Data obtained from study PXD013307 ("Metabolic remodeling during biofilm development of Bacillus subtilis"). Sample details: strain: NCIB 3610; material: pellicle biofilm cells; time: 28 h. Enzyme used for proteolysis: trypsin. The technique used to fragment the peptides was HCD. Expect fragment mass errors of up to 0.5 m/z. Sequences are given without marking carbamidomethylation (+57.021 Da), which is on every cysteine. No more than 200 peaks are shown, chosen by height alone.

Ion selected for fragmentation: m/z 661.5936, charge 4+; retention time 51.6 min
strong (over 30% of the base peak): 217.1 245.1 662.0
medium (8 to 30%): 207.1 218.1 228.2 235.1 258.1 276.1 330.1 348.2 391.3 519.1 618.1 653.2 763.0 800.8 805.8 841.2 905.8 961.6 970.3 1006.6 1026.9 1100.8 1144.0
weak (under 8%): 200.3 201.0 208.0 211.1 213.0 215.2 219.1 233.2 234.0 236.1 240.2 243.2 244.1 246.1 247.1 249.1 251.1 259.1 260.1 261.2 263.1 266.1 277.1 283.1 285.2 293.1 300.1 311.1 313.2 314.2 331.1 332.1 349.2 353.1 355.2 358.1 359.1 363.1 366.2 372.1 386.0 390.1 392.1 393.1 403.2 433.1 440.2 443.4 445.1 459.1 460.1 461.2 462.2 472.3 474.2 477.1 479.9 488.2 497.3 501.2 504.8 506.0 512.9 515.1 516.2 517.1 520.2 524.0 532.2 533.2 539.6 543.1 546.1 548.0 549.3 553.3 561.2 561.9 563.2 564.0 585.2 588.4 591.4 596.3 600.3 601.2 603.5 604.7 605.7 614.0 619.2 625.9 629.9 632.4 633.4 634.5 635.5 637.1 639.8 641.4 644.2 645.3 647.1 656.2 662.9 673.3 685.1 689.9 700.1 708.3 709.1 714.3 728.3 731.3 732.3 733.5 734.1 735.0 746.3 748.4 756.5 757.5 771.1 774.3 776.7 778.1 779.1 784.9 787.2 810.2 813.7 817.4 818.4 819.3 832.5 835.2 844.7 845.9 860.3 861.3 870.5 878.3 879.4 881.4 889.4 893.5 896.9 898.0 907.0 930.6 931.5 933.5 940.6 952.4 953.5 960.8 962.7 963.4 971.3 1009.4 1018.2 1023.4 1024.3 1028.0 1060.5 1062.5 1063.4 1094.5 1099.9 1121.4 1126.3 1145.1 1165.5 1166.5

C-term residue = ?
Lysine (K).

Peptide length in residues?
23 residues in total.

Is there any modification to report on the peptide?
No reportable modification.

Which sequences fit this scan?
#1 LMISFLEEAGHHIAAYEIVKDEK 99%

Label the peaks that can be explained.
217.1 a2 | 245.1 b2 | 258.1 y2-H2O | 276.1 y2 | 330.1 a3 | 391.3 y3 | 519.1 y4 | 520.2 y4 iso1 | 618.1 y5 | 619.2 y5 iso1 | 647.1 y17^3+ | 731.3 y6 | 732.3 y6 iso1 | 763.0 y20^3+ | 805.8 y14^2+ | 841.2 y15^2+ | 905.8 y16^2+ | 963.4 b8 | 970.3 y17^2+ | 1006.6 y8-NH3 or a9 | 1026.9 y18^2+ | 1094.5 y9 | 1144.0 y20^2+ | 1165.5 y10 | 1166.5 y10 iso1

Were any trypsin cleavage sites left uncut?
The missed-cleavage count is 1, with no cut after K20.